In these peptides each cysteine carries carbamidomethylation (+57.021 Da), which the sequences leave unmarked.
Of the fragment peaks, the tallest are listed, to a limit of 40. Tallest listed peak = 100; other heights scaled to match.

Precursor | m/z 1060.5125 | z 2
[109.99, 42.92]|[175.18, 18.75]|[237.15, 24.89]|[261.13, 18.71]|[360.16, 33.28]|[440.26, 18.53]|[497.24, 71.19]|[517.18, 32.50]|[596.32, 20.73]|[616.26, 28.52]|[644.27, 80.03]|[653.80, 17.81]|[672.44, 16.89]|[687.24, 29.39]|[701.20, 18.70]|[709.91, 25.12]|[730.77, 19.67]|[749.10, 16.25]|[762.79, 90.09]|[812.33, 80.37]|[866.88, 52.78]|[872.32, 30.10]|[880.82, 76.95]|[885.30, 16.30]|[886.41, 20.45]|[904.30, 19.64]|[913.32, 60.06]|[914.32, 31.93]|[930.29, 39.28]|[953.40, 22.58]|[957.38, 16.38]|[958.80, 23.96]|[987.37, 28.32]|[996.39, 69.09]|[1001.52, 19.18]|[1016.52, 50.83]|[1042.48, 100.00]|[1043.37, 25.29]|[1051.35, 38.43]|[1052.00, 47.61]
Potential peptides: {"RNESEAPEPTHFEVHVGGK": "99%"}
Calculated mass: 2119.0083 Da; Error: +1.0 ppm; Backbone bonds with an ion: 9 of 18; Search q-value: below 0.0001; Precursor neutral mass: 2119.010 Da
Matched peaks: {"261.13": "y3", "360.16": "y4", "497.24": "y5", "596.32": "y6", "872.32": "y8", "616.26": "b5", "687.24": "b6", "913.32": "b8", "762.79": "b13^2", "812.33": "b14^2", "880.82": "b15^2", "987.37": "b18^2", "885.30": "a8", "1052.00": "p-H2O^2", "109.99": "immonium H", "914.32": "b8 M+1"}

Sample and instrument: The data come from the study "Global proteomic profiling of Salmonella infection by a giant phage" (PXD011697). Material from Salmonella phage SPN3US was analysed. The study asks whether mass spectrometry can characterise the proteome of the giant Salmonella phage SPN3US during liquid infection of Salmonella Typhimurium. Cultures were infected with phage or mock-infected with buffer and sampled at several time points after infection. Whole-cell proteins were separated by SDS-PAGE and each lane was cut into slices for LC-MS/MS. Sample conditions: material: cells; medium: M9CA medium with glucose. Digestion enzyme: trypsin. Instrument used: Orbitrap Fusion Lumos. Fragment tolerance: 0.5 m/z.